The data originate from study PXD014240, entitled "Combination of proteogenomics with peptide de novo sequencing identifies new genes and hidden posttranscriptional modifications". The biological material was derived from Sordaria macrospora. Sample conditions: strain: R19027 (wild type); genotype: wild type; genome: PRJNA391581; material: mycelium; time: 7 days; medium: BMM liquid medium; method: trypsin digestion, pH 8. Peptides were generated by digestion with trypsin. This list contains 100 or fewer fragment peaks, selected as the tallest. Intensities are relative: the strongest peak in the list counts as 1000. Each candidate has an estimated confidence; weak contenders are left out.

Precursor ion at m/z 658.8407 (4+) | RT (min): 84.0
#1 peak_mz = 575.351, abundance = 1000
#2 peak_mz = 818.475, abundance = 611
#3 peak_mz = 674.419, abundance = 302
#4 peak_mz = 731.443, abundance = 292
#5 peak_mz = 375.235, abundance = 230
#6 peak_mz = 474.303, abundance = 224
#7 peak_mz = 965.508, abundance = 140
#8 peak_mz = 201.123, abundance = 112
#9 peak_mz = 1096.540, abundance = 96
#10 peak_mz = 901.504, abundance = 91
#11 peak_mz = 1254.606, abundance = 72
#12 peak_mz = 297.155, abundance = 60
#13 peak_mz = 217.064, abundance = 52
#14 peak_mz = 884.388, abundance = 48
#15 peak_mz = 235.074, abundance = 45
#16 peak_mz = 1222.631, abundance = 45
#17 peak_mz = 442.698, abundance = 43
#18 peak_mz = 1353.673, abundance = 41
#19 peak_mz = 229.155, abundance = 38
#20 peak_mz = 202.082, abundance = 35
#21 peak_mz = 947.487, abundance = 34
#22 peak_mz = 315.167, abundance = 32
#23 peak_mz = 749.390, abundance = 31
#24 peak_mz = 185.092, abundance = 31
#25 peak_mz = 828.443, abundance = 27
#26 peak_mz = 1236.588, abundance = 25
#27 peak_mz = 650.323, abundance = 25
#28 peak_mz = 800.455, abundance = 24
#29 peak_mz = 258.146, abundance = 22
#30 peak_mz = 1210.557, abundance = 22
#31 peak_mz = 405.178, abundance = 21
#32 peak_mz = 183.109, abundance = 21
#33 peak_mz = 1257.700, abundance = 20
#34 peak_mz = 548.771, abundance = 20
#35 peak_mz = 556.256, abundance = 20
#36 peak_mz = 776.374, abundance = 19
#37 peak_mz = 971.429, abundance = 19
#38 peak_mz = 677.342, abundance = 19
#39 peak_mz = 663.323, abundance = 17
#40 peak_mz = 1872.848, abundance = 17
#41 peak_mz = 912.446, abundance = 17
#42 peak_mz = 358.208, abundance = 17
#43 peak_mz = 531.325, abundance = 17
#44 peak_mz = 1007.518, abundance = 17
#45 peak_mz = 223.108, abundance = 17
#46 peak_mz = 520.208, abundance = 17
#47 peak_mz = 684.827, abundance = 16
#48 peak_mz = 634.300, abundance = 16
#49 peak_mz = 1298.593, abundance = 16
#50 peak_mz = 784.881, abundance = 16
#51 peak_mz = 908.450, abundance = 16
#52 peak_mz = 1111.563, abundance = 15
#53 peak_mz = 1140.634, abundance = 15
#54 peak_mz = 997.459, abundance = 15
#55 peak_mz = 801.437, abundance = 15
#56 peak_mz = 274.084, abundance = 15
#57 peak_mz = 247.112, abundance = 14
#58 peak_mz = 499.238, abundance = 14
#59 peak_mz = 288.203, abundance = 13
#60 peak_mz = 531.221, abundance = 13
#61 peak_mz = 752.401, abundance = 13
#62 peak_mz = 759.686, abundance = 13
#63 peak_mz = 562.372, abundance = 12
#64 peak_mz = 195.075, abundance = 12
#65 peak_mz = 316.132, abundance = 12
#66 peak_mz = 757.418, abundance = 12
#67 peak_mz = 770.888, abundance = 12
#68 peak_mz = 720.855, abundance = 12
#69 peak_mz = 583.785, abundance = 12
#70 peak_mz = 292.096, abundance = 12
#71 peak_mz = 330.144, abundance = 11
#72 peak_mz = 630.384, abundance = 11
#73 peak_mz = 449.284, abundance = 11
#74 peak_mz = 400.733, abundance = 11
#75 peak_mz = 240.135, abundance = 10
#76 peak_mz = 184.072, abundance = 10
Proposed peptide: LSNPSYGDLNHLVSAVM(+15.99)SGVTVSLR [secure]
Mods: oxidation on M17; Chemical formula: C113H186N32O38S; Monoisotopic mass: 2631.3327 Da; Share of listed intensity explained: 76%; Cleavages seen: 11 of 24; Residues whose order the peaks leave open: L1-S2, P4-A15, L24-R25
Fragment ions: 575.351: y5, 818.475: y8, 674.419: y6, 731.443: y7, 375.235: y3, 474.303: y4, 965.508: y9, 201.123: b2, 901.504: y9-CH4SO, 297.155: b3-H2O, 217.064: internal M(+15.99)S-H2O, 235.074: internal M(+15.99)S, 202.082: internal SN, 315.167: b3, 185.092: internal PS, 800.455: y8-H2O, 258.146: internal VSA, 405.178: internal PSYG, 776.374: b15-NH3++, 358.208: y3-NH3, 784.881: b15++, 274.084: internal M(+15.99)SG-H2O, 247.112: internal VM(+15.99), 288.203: y2, 292.096: internal M(+15.99)SG, 400.733: y8-H2O++, 240.135: internal VSA-H2O, 184.072: internal SN-H2O
Further peaks fit a co-eluting peptide: HVLVILTDLSSYC(+57.02)DALR (3+, m/z 659.01): 449.284: b4, 562.372: b5, 634.300: y5, 884.388: y7, 971.429: y8